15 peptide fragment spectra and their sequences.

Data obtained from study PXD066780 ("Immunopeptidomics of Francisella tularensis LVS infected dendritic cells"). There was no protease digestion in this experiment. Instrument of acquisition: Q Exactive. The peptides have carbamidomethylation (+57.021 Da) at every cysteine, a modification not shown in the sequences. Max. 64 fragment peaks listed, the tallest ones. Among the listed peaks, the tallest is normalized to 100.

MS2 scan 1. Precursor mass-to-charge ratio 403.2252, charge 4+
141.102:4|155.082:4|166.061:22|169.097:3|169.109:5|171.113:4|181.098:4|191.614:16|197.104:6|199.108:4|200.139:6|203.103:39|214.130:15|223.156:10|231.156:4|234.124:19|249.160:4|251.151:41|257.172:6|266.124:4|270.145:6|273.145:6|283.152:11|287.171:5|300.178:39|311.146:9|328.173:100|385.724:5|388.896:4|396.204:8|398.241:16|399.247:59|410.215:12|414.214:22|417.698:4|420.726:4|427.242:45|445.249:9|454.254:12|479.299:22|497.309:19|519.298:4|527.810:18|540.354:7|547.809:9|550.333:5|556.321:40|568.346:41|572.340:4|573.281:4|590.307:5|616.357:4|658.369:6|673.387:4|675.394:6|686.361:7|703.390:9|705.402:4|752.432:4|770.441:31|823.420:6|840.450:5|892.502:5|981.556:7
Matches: {"RGNVYIHPTAKVAPS": "confident, 99%"}
Molecular formula: C72H116N22O20; Matched intensity: 71%; Protein match: Mannose-1-phosphate guanylyltransferase regulatory subunit alpha (Gmppa, Q922H4); Observed mass: 1608.872 Da; Stretches of unproven order: R1-G2, A10-A13, P14-S15
What each peak is:
mz,ion
328.173,b(3)
399.247,a(4)
427.242,b(4)
568.346,internal PTAKVA
251.151,internal IH
203.103,y(2)
300.178,a(3)
770.441,y(8)
414.214,internal YIH
497.309,internal PTAKV
398.241,internal PTAK
214.130,b(2)
454.254,y(9)++
410.215,b(4)-NH3
223.156,internal IH-CO
311.146,b(3)-NH3
445.249,y(9)-H2O++
703.390,b(6)
686.361,b(6)-NH3
197.104,b(2)-NH3
675.394,a(6)
823.420,b(7)-NH3
200.139,internal AK
270.145,internal PTA
590.307,b(5)
385.724,y(8)++
840.450,b(7)
181.098,internal PT-H2O
752.432,y(8)-H2O
171.113,internal VA
141.102,internal AP-CO
573.281,b(5)-NH3
199.108,internal PT
572.340,y(6)
420.726,b(7)++
673.387,y(7)
169.097,internal AP

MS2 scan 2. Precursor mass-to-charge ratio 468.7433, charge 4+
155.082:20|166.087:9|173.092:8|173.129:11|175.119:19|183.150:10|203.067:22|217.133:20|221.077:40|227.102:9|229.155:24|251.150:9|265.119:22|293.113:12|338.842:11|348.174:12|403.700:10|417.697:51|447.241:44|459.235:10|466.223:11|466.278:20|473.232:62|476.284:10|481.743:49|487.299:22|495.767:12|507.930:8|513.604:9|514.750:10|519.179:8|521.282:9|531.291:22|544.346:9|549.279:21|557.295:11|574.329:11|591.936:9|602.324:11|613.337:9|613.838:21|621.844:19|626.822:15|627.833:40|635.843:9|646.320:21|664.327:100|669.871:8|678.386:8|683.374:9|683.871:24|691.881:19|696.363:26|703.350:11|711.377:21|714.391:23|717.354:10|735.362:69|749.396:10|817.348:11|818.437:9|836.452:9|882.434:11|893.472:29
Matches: {"KSKTVYEGPFASRSLSD": "confident, 99%"}
Molecular formula: C82H130N22O28; Matched intensity: 32%; Protein match: Inhibitor of nuclear factor kappa-B kinase subunit alpha (Chuk, Q60680); Observed mass: 1870.944 Da; Stretches of unproven order: K1-V5, Y6-E7, S12-S14, S16-D17
What each peak is:
mz,ion
664.327,y(6)
735.362,y(7)
447.241,b(8)++
221.077,y(2)
893.472,b(8)
203.067,y(2)-H2O
646.320,y(6)-H2O
495.767,b(9)++
882.434,y(8)
717.354,y(7)-H2O
544.346,b(5)
836.452,b(7)
818.437,b(7)-H2O
513.604,b(14)+++

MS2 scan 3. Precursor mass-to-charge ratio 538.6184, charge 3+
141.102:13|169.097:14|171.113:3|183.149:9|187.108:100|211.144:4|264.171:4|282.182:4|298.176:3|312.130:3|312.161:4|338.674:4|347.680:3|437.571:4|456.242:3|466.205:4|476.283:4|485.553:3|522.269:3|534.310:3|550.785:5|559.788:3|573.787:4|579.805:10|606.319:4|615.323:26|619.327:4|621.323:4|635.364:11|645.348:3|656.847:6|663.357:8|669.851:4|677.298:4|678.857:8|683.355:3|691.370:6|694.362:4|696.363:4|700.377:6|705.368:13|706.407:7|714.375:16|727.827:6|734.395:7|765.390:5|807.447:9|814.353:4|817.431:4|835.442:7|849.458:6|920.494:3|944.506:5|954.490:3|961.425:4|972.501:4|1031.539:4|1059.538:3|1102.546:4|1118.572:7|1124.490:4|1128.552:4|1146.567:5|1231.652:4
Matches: {"APISSHTAPRPNPTPA": "probable, 90%"}
Molecular formula: C70H112N22O22; Matched intensity: 58%; Protein match: Tyrosine-protein phosphatase non-receptor type 23 (Ptpn23, Q6PB44); Observed mass: 1612.833 Da; Stretches of unproven order: A1-P2, H6-T7, P9-N12, P13-T14, P15-A16
What each peak is:
mz,ion
187.108,y(2)
615.323,b(12)++
714.375,b(14)++
169.097,b(2)
705.368,b(14)-H2O++
141.102,a(2)
579.805,y(11)++
183.149,internal PI-CO
663.357,internal PRPNPT
734.395,y(7)-H2O
849.458,y(8)
765.390,b(8)
338.674,b(7)-H2O++
211.144,internal PI
282.182,b(3)
606.319,b(12)-H2O++
264.171,b(3)-H2O
347.680,b(7)++
522.269,internal PISSH
298.176,internal PIS
312.130,internal SSH
456.242,b(5)
920.494,y(9)

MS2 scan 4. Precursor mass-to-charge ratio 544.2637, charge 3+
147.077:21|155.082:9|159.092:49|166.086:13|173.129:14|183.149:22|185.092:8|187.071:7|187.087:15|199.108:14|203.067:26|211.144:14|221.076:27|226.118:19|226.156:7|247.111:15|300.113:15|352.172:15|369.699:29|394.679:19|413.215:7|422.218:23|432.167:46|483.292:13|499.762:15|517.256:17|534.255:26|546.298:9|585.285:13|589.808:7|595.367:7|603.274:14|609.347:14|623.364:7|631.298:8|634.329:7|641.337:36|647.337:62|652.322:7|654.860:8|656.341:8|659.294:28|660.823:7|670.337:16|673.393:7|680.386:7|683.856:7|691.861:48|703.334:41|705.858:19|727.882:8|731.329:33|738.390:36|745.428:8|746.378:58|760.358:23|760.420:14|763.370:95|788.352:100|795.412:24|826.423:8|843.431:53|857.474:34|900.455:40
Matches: {"CRDLWGPGARVAADS": "confident, 99%"}
Molecular formula: C68H107N23O22S; Matched intensity: 52%; Protein match: Disintegrin and metalloproteinase domain-containing protein 8 (Adam8, Q05910); Observed mass: 1629.769 Da; Stretches of unproven order: C1-D3, L4-W5, G8-R10, V11-A12
What each peak is:
mz,ion
788.352,b(6)
763.370,b(14)++
746.378,y(8)
843.431,y(9)
159.092,immonium W
432.167,b(3)
703.334,a(5)
900.455,y(10)
731.329,b(5)
221.076,y(2)
203.067,y(2)-H2O
760.358,a(6)
422.218,y(9)++
226.118,internal PGA
705.858,b(13)++
394.679,b(6)++
670.337,b(12)++
300.113,b(2)-NH3
585.285,b(10)++
155.082,internal GP
187.071,internal AD
413.215,y(9)-H2O++

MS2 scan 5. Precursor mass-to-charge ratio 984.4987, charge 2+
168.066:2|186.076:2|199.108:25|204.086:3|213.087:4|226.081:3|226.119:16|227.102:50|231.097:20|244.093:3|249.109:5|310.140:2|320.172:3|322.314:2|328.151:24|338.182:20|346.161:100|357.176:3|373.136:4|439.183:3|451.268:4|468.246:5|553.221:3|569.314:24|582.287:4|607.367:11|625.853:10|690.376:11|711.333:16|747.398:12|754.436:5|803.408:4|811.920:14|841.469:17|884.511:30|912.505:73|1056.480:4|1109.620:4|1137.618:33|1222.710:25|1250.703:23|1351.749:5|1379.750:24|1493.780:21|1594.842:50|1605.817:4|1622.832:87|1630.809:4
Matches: {"SLHLRFSAPQIENEPET": "confident, 99%"}
Molecular formula: C86H134N24O29; Matched intensity: 97%; Observed mass: 1966.983 Da; Stretches of unproven order: S1-H3, P9-Q10, E16-T17
What each peak is:
mz,ion
346.161,y(3)
1622.832,b(14)
912.505,b(8)
227.102,internal EP
1594.842,a(14)
1137.618,b(10)
884.511,a(8)
1222.710,a(11)
199.108,internal EP-CO
1379.750,b(12)
328.151,y(3)-H2O
569.314,b(10)++
1250.703,b(11)
1493.780,b(13)
231.097,y(2)-H2O
338.182,b(3)
841.469,b(7)
226.119,internal PQ
711.333,internal PQIENE
811.920,b(14)++
747.398,b(13)++
690.376,b(12)++
607.367,b(5)
625.853,b(11)++
468.246,internal PQIE
249.109,y(2)
754.436,b(6)
1351.749,a(12)
1056.480,y(9)
582.287,internal PQIEN
1605.817,b(14)-NH3
1630.809,y(14)
1109.620,a(10)
373.136,internal ENE
451.268,b(4)
803.408,b(14)-NH3++
226.081,internal EN-H2O
357.176,internal IEN
244.093,internal EN
320.172,b(3)-H2O

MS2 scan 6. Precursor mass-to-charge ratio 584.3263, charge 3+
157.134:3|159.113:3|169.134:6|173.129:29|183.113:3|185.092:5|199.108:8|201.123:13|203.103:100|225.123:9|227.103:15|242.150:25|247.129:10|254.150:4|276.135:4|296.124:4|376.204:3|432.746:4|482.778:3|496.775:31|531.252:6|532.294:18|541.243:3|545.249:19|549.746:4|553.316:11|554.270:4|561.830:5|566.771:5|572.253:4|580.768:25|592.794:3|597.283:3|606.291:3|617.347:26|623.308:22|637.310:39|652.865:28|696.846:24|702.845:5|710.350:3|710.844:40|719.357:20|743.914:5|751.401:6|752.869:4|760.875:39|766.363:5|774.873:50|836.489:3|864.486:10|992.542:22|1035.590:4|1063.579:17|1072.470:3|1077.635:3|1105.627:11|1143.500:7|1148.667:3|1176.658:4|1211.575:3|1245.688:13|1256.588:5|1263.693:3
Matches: {"IQPFHRAAAIQAISLD": "probable, 90%"}
Molecular formula: C79H127N23O22; Matched intensity: 22%; Protein match: Semaphorin-7A (Sema7a, Q9QUR8); Observed mass: 1749.957 Da; Stretches of unproven order: I1-Q2, P3-A9, I13-S14, L15-D16
What each peak is:
mz,ion
496.775,b(9)++
652.865,b(12)++
617.347,b(11)++
242.150,b(2)
992.542,b(9)
553.316,b(10)++
1105.627,b(10)
247.129,y(2)
225.123,b(2)-NH3
743.914,b(14)-H2O++
1077.635,a(10)

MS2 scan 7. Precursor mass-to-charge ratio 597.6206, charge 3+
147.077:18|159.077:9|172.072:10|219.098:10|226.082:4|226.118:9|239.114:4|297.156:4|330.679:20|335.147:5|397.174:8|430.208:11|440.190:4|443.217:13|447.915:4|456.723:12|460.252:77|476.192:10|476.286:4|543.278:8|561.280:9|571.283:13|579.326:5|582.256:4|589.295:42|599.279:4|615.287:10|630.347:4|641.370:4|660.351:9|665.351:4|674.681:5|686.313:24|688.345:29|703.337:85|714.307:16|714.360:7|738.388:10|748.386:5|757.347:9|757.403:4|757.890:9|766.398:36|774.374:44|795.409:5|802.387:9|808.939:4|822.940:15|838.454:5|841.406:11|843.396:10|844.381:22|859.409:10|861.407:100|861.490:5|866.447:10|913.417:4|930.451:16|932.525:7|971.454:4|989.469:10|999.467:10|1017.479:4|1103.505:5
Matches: {"GDM[Oxidation]RLVNGASANEGRVE": "confident, 99%"}
Molecular formula: C70H119N25O28S; Matched intensity: 69%; Protein match: Galectin-3-binding protein (Lgals3bp, Q07797); Observed mass: 1789.840 Da; Stretches of unproven order: G1-R4, L5-V6, G14-E17
What each peak is:
mz,ion
861.407,y(8)
703.337,y(6)
460.252,y(4)
774.374,y(7)
589.295,y(5)
688.345,b(6)
686.313,y(6)-NH3
844.381,y(8)-NH3
930.451,b(9)
571.283,y(5)-H2O
456.723,b(9)-H2O++
430.208,b(8)++
841.406,b(8)-H2O
859.409,b(8)
476.192,b(4)
989.469,y(10)
866.447,b(9)-CH4SO
843.396,y(8)-H2O
738.388,b(7)-CH4SO
999.467,b(10)-H2O
172.072,internal NG
757.347,y(7)-NH3
660.351,a(6)
159.077,internal AS
802.387,b(7)
795.409,b(8)-CH4SO
1103.505,y(11)
971.454,y(10)-H2O
913.417,b(9)-NH3
1017.479,b(10)

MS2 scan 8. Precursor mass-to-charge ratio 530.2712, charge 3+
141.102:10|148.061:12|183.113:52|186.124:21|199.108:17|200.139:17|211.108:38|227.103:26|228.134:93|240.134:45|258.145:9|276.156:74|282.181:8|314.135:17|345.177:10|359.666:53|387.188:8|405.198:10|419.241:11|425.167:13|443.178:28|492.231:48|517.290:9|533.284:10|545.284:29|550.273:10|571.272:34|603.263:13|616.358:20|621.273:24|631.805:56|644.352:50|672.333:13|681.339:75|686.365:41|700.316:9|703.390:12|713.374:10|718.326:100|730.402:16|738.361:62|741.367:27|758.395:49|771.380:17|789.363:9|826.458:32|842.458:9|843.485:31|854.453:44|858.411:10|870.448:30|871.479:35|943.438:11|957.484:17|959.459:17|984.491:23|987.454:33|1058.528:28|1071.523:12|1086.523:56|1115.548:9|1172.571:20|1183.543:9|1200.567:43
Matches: {"LNVYRGPAPESEKE": "confident, 99%"}
Molecular formula: C69H109N19O24; Matched intensity: 59%; Protein match: Mast cell carboxypeptidase A (Cpa3, P15089); Observed mass: 1587.792 Da; Stretches of unproven order: none
What each peak is:
mz,ion
718.326,y(6)
228.134,b(2)
681.339,y(12)++
276.156,y(2)
738.361,y(13)++
631.805,y(11)++
359.666,y(6)++
492.231,y(4)
854.453,b(8)-NH3
686.365,b(6)-NH3
211.108,b(2)-NH3
871.479,b(8)
571.272,internal PESEK
843.485,a(8)
443.178,internal PESE
227.103,internal PE
621.273,y(5)
200.139,a(2)
199.108,internal PE-CO
314.135,internal PES
672.333,y(12)-H2O++
603.263,y(5)-H2O
148.061,y(1)
703.390,b(6)
943.438,y(9)
419.241,internal VYR
533.284,internal NVYR
550.273,y(10)++
405.198,y(3)
345.177,internal SEK
789.363,y(7)
700.316,y(6)-H2O
258.145,y(2)-H2O
387.188,y(3)-H2O

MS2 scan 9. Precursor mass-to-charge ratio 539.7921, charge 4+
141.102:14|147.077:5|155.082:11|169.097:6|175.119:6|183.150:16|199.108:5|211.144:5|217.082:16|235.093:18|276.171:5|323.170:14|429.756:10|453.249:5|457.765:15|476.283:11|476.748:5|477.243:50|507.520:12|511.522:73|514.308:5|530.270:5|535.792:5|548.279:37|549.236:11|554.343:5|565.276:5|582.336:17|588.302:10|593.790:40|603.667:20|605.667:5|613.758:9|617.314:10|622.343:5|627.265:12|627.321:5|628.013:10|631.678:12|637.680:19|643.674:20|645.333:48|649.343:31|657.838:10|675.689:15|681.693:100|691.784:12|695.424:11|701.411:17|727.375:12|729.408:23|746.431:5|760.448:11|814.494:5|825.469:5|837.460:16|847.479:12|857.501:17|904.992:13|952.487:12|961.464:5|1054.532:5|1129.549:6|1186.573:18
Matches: {"LPLRSQFKGPAPRETKDTD": "probable, 90%"}
Molecular formula: C94H154N28O30; Matched intensity: 44%; Protein match: Actin-related protein 2/3 complex subunit 3 (Arpc3, Q9JM76); Observed mass: 2155.139 Da; Stretches of unproven order: L3-Q6, P10-A11, P12-D17, T18-D19
What each peak is:
mz,ion
681.693,y(18)+++
511.522,y(18)++++
593.790,y(11)++
649.343,y(17)+++
729.408,internal PLRSQF
1186.573,y(11)
235.093,y(2)
582.336,internal PLRSQ
183.150,a(2)
217.082,y(2)-H2O
323.170,internal GPAP
727.375,internal PRETKD
695.424,b(6)
657.838,y(12)++
1129.549,y(10)
961.464,y(8)
565.276,y(10)++
514.308,b(9)++
825.469,b(7)-NH3
211.144,b(2)

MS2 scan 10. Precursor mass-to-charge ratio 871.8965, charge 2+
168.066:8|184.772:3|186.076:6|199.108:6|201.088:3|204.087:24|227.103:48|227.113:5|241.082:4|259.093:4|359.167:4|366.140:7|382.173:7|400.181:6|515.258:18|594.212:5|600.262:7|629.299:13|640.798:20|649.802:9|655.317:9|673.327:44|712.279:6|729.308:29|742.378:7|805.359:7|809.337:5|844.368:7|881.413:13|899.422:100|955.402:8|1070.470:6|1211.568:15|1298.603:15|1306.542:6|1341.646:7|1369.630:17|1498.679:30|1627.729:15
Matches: {"DSRGVGTPEPTNSAEEP": "confident, 99%"}
Molecular formula: C70H111N21O31; Matched intensity: 81%; Observed mass: 1741.778 Da; Stretches of unproven order: D1-R3, G4-V5, G6-T7, P8-E9, P10-N12
What each peak is:
mz,ion
899.422,b(9)
227.103,y(2)-H2O
673.327,b(7)
1498.679,b(15)
729.308,y(7)-H2O
640.798,b(13)-H2O++
515.258,b(5)
1369.630,b(14)
1298.603,b(13)
1627.729,b(16)
1211.568,b(12)
881.413,b(9)-H2O
649.802,b(13)++
655.317,b(7)-H2O
955.402,y(9)-H2O
1341.646,a(14)
600.262,internal PTNSAE
844.368,y(8)
805.359,b(16)-H2O++
1070.470,y(10)
199.108,internal TP
400.181,internal PTNS
359.167,b(3)
259.093,internal EE
241.082,internal EE-H2O
201.088,internal AE

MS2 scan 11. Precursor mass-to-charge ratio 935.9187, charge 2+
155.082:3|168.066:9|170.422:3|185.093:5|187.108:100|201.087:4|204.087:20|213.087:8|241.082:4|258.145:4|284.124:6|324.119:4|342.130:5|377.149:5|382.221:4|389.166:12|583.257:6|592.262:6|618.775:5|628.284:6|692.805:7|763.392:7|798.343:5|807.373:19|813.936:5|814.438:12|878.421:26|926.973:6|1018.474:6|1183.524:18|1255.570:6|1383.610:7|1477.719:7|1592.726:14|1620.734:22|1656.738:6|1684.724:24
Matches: {"DPAGRYFAGTM[Oxidation]AEETAPA": "probable, 90%"}
Molecular formula: C80H119N21O29S; Matched intensity: 69%; Protein match: Regucalcin (Rgn, Q64374); Observed mass: 1869.823 Da; Stretches of unproven order: D1-P2, G4-F7, G9-M11, A12-E13, E14-T15, P17-A18
What each peak is:
mz,ion
187.108,y(2)
878.421,b(8)
1684.724,b(16)
1620.734,b(16)-CH4SO
807.373,b(7)
1183.524,b(11)
213.087,b(2)
1383.610,b(13)
284.124,b(3)
583.257,b(11)-H2O++
1656.738,a(16)
592.262,b(11)++
1018.474,b(10)-H2O
798.343,b(15)-H2O++
377.149,internal AGTM[Oxidation]
185.093,a(2)
618.775,b(12)-H2O++
382.221,internal PAGR
258.145,y(3)
201.087,internal AE

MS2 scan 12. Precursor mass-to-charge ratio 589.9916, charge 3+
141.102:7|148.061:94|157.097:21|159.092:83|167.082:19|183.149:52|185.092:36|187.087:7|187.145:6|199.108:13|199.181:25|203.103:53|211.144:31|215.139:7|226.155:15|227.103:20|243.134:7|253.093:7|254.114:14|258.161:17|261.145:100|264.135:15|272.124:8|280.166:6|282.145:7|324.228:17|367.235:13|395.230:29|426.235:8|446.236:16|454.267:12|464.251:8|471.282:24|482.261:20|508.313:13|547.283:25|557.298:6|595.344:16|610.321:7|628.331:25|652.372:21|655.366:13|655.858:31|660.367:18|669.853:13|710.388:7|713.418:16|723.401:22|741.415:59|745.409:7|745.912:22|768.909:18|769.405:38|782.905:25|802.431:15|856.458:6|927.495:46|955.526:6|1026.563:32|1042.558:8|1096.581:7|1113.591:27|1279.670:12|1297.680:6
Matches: {"APKETTIWVSPSPILE": "confident, 99%"}
Molecular formula: C82H130N18O25; Matched intensity: 69%; Protein match: Vascular cell adhesion protein 1 (Vcam1, P29533); Observed mass: 1766.953 Da; Stretches of unproven order: A1-E4, P11-S12, P13-I14
What each peak is:
mz,ion
261.145,y(2)
148.061,y(1)
159.092,immonium W
741.415,b(7)
203.103,internal TT
183.149,internal PI-CO
927.495,b(8)
185.092,internal SP
1026.563,b(9)
211.144,internal PI
395.230,internal PSPI
1113.591,b(10)
628.331,b(6)
471.282,y(4)
723.401,b(7)-H2O
157.097,internal SP-CO
167.082,internal SP-H2O
324.228,internal PIL
713.418,a(7)
226.155,internal PK
264.135,internal PSP-H2O
254.114,internal SPS-H2O
508.313,internal PSPIL
655.366,y(6)
1279.670,b(12)-H2O
272.124,internal SPS
464.251,b(8)++
426.235,b(4)
282.145,internal PSP
243.134,y(2)-H2O
610.321,b(6)-H2O
215.139,internal TI
141.102,a(2)
745.409,b(14)-H2O++
557.298,b(10)++
1297.680,b(12)
187.145,internal TI-CO
280.166,b(3)-NH3

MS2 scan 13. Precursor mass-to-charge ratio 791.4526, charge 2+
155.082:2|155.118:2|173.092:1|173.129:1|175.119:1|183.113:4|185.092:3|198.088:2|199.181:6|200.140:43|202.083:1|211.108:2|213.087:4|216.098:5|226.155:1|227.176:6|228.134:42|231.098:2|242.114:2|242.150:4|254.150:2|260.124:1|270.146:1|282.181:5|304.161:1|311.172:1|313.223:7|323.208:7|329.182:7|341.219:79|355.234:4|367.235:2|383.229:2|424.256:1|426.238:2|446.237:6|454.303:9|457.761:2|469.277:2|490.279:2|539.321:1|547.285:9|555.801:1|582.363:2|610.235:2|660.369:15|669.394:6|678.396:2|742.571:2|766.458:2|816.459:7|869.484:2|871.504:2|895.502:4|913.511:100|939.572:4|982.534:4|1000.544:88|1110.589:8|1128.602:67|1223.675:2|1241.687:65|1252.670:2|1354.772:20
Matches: {"NLLLQSPGVLTAARE": "confident, 99%"}
Molecular formula: C69H120N20O22; Matched intensity: 93%; Protein match: Protein EVI2A (Evi2a, P20934); Observed mass: 1580.891 Da; Stretches of unproven order: N1-L2, G8-V9, R14-E15
What each peak is:
mz,ion
913.511,y(9)
1000.544,y(10)
341.219,b(3)
1128.602,y(11)
1241.687,y(12)
200.140,a(2)
228.134,b(2)
1354.772,y(13)
660.369,y(6)
547.285,y(5)
454.303,b(4)
1110.589,y(11)-H2O
313.223,a(3)
323.208,b(3)-H2O
816.459,y(8)
329.182,internal LQS
227.176,internal LL
669.394,b(6)
446.237,y(4)
199.181,internal LL-CO
216.098,internal QS
242.150,internal LQ
355.234,internal LLQ
895.502,y(9)-H2O
982.534,y(10)-H2O
185.092,internal SP
1223.675,y(12)-H2O
242.114,internal SPG
198.088,internal QS-H2O
582.363,b(5)
211.108,b(2)-NH3
155.082,internal PG
254.150,internal PGV
426.238,internal LQSP
367.235,internal PGVL
304.161,y(2)
539.321,internal PGVLTA
311.172,internal LQS-H2O
555.801,y(11)-H2O++
173.092,internal TA

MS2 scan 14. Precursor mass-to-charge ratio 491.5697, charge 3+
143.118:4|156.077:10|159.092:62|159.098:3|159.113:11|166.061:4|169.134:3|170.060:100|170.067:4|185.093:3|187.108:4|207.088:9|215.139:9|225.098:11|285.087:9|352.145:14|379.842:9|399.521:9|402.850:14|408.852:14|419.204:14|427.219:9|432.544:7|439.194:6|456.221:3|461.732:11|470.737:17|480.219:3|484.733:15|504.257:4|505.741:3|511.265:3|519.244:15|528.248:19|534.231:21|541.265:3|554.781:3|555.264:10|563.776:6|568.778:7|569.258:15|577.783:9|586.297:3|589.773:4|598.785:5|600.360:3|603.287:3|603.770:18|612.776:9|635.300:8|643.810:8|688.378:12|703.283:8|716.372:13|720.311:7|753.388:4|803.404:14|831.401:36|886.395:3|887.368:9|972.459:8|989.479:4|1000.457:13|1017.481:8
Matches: {"WDFRDPSIHSVN": "probable, 90%"}
Molecular formula: C66H93N19O20; Matched intensity: 30%; Protein match: WD repeat-containing protein 37 (Wdr37, Q8CBE3); Observed mass: 1471.687 Da; Stretches of unproven order: F3-D5, P6-I8, H9-N12
What each peak is:
mz,ion
159.092,immonium W
534.231,internal DFRD
569.258,b(9)-NH3++
352.145,b(5)-NH3++
419.204,internal DFR
1000.457,b(8)-NH3
612.776,b(10)-NH3++
887.368,b(7)-NH3
1017.481,b(8)
703.283,b(5)-NH3
635.300,y(11)-NH3++
643.810,y(11)++
720.311,b(5)
439.194,y(4)-NH3
753.388,y(7)
989.479,a(8)
456.221,y(4)
586.297,y(10)++

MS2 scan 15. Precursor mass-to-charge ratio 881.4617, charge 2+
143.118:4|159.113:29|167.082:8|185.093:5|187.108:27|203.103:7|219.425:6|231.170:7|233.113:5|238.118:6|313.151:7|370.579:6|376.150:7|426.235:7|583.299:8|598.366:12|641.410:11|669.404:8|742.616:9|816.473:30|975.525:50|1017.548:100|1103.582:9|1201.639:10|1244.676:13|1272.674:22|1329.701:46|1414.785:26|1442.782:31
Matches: {"LRSLQAFSNPSAGISVD": "confident, 99%"}
Molecular formula: C76H124N22O26; Matched intensity: 77%; Protein match: 5'-3' exonuclease PLD4 (Pld4, Q8BG07); Observed mass: 1760.909 Da; Stretches of unproven order: L1-Q5, S8-N9, P10-S11, V16-D17
What each peak is:
mz,ion
1017.548,b(9)
1329.701,b(13)
1442.782,b(14)
816.473,b(7)
159.113,internal SV-CO
187.108,internal SV
1414.785,a(14)
1272.674,b(12)
1244.676,a(12)
598.366,b(5)
641.410,a(6)
1201.639,b(11)
669.404,b(6)
167.082,internal PS-H2O
426.235,internal PSAGI
313.151,internal PSAG
233.113,y(2)
185.093,internal PS